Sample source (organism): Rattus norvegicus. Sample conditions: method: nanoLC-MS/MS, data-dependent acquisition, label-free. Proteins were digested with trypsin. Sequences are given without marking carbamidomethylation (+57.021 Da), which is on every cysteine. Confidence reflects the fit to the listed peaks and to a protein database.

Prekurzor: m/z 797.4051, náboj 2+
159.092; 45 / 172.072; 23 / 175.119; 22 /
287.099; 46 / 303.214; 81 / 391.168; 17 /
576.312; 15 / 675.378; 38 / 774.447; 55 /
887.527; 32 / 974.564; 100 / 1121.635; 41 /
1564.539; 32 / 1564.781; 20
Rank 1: NGDWFSIVVASDKR
Assignment confidence: confident, 99%
Bonds covered: 10 of 13 | Precursor neutral mass: 1592.796 Da | Order not shown by the fragments: N1-G2, A10-D12
Labelled peaks:
159.092 immonium W
172.072 b2+
175.119 y1+
287.099 b3+
303.214 y2+
576.312 y5+
675.378 y6+
774.447 y7+
887.527 y8+
974.564 y9+
1121.635 y10+